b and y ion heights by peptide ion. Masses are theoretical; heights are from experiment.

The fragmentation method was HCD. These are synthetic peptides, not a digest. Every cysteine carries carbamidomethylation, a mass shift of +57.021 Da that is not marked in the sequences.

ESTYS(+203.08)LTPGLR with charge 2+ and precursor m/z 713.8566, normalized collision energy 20
442.277 -> 1.000 (y4); 543.325 -> 0.590 (y5); 656.409 -> 0.280 (y6); 946.520 -> 0.130 (y7); 481.193 -> 0.110 (b4); 318.130 -> 0.080 (b3); 605.819 -> 0.060 (y9²⁺); 175.119 -> 0.030 (y1)
217.082 -> 0.030 (b2); 345.224 -> 0.030 (y3); 1109.584 -> 0.030 (y8); 1210.631 -> 0.020 (y9)

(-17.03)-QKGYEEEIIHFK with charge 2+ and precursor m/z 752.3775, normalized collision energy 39
431.240 -> 1.000 (y3); 294.181 -> 0.720 (y2); 240.134 -> 0.700 (b2); 297.156 -> 0.480 (b3); 147.113 -> 0.300 (y1); 544.324 -> 0.220 (y4); 460.219 -> 0.210 (b4); 847.347 -> 0.110 (b7)
915.493 -> 0.110 (y7); 589.262 -> 0.100 (b5); 960.431 -> 0.100 (b8); 1044.536 -> 0.100 (y8); 657.408 -> 0.080 (y5); 786.451 -> 0.080 (y6); 718.304 -> 0.060 (b6); 1264.621 -> 0.050 (y10)
604.303 -> 0.040 (y9²⁺); 1073.515 -> 0.040 (b9); 1210.574 -> 0.030 (b10); 1207.599 -> 0.020 (y9)

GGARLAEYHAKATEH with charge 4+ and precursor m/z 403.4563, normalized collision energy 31
156.077 -> 1.000 (y1); 499.592 -> 0.700 (y13³⁺); 518.599 -> 0.700 (y14³⁺); 397.201 -> 0.580 (y7²⁺); 656.336 -> 0.450 (y6); 478.733 -> 0.400 (y8²⁺); 342.188 -> 0.270 (b4); 543.254 -> 0.250 (y9²⁺)
585.299 -> 0.250 (y5); 457.204 -> 0.220 (y4); 455.272 -> 0.160 (b5); 526.310 -> 0.150 (b6); 578.773 -> 0.150 (y10²⁺); 115.050 -> 0.140 (b2); 386.167 -> 0.140 (y3); 328.672 -> 0.130 (y6²⁺)
475.913 -> 0.130 (y12³⁺); 655.352 -> 0.130 (b7); 319.491 -> 0.100 (y8³⁺); 171.598 -> 0.080 (b4²⁺); 285.119 -> 0.080 (y2); 793.395 -> 0.070 (y7); 635.315 -> 0.060 (y11²⁺); 293.153 -> 0.050 (y5²⁺)
818.416 -> 0.050 (b8); 228.140 -> 0.040 (b5²⁺); 478.241 -> 0.040 (b9²⁺); 263.658 -> 0.030 (b6²⁺); 265.137 -> 0.030 (y7³⁺)

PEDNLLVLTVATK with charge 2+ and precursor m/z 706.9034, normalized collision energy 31
844.550 -> 1.000 (y8); 731.466 -> 0.730 (y7); 632.398 -> 0.550 (y6); 1186.704 -> 0.510 (y11); 227.103 -> 0.490 (b2); 569.257 -> 0.460 (b5); 342.130 -> 0.430 (b3); 456.173 -> 0.410 (b4)
319.198 -> 0.360 (y3); 519.314 -> 0.350 (y5); 248.160 -> 0.270 (y2); 1315.747 -> 0.260 (y12); 957.634 -> 0.240 (y9); 682.341 -> 0.230 (b6); 418.266 -> 0.200 (y4); 1071.677 -> 0.190 (y10)
781.409 -> 0.160 (b7); 147.113 -> 0.110 (y1); 894.493 -> 0.080 (b8); 995.541 -> 0.050 (b9)

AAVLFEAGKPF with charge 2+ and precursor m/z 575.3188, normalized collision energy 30
242.150 -> 1.000 (b3); 263.139 -> 0.770 (y2); 795.404 -> 0.660 (y7); 648.335 -> 0.370 (y6); 908.488 -> 0.340 (y8); 519.293 -> 0.280 (y5); 355.234 -> 0.200 (b4); 143.081 -> 0.190 (b2)
166.086 -> 0.180 (y1); 448.255 -> 0.180 (y4); 631.345 -> 0.100 (b6); 492.779 -> 0.080 (b10²⁺); 502.302 -> 0.080 (b5); 702.382 -> 0.060 (b7); 391.234 -> 0.050 (y3); 1007.556 -> 0.050 (y9)
398.205 -> 0.030 (y7²⁺); 759.404 -> 0.030 (b8)

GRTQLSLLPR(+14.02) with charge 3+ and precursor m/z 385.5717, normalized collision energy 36
286.187 -> 1.000 (y2); 443.236 -> 0.890 (b4); 189.135 -> 0.720 (y1); 512.355 -> 0.540 (y4); 399.271 -> 0.510 (y3); 599.388 -> 0.470 (y5); 315.178 -> 0.210 (b3); 556.320 -> 0.190 (b5)
643.352 -> 0.180 (b6); 214.130 -> 0.170 (b2); 756.436 -> 0.070 (b7); 158.092 -> 0.050 (b3²⁺); 143.597 -> 0.030 (y2²⁺); 712.472 -> 0.030 (y6); 222.122 -> 0.020 (b4²⁺); 322.180 -> 0.020 (b6²⁺)

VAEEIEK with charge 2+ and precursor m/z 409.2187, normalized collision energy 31
718.362 -> 1.000 (y6); 647.325 -> 0.510 (y5); 276.155 -> 0.390 (y2); 171.113 -> 0.330 (b2); 389.239 -> 0.270 (y3); 518.282 -> 0.210 (y4); 147.113 -> 0.190 (y1); 300.155 -> 0.020 (b3)
429.198 -> 0.010 (b4)

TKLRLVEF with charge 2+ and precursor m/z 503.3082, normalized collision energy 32
776.466 -> 1.000 (y6); 166.086 -> 0.480 (y1); 711.488 -> 0.330 (b6); 840.530 -> 0.330 (b7); 663.382 -> 0.150 (y5); 420.769 -> 0.140 (b7²⁺); 230.150 -> 0.110 (b2); 452.784 -> 0.100 (y7²⁺)
612.419 -> 0.100 (b5); 356.247 -> 0.090 (b6²⁺); 499.335 -> 0.080 (b4); 295.129 -> 0.040 (y2); 904.561 -> 0.040 (y7); 306.713 -> 0.030 (b5²⁺); 343.234 -> 0.030 (b3)

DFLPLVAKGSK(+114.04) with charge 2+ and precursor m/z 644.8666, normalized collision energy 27
913.547 -> 1.000 (y8); 457.277 -> 0.840 (y8²⁺); 263.103 -> 0.570 (b2); 513.819 -> 0.160 (y9²⁺); 604.341 -> 0.160 (y5); 703.410 -> 0.150 (y6); 376.187 -> 0.140 (b3); 816.494 -> 0.070 (y7)
533.304 -> 0.050 (y4); 261.156 -> 0.030 (y1); 405.209 -> 0.030 (y3); 685.392 -> 0.030 (b6); 1026.631 -> 0.030 (y9); 473.239 -> 0.020 (b4); 586.324 -> 0.020 (b5); 348.188 -> 0.010 (y2)
1028.578 -> 0.010 (b10)

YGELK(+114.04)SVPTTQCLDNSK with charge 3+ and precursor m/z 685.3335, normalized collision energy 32
1163.536 -> 1.000 (y10); 736.329 -> 0.920 (y6); 582.272 -> 0.750 (y10²⁺); 463.219 -> 0.650 (b4); 965.436 -> 0.630 (y8); 350.135 -> 0.560 (b3); 891.457 -> 0.420 (b7); 221.092 -> 0.390 (b2)
576.299 -> 0.390 (y5); 864.388 -> 0.390 (y7); 1066.483 -> 0.390 (y9); 348.188 -> 0.330 (y3); 705.357 -> 0.320 (b5); 792.389 -> 0.240 (b6); 234.145 -> 0.160 (y2); 147.113 -> 0.110 (y1)
483.221 -> 0.050 (y8²⁺); 1349.637 -> 0.050 (y12); 368.668 -> 0.040 (y6²⁺); 796.391 -> 0.030 (y13²⁺); 1089.557 -> 0.030 (b9); 1190.605 -> 0.030 (b10); 1262.604 -> 0.030 (y11)

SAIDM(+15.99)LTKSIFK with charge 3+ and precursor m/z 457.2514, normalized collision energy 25
606.339 -> 1.000 (y10²⁺); 549.797 -> 0.360 (y9²⁺); 159.076 -> 0.180 (b2); 641.857 -> 0.150 (y11²⁺); 492.283 -> 0.080 (y8²⁺); 147.113 -> 0.040 (y1); 723.440 -> 0.040 (y6); 294.181 -> 0.030 (y2)
836.524 -> 0.030 (y7); 494.297 -> 0.020 (y4); 622.392 -> 0.020 (y5)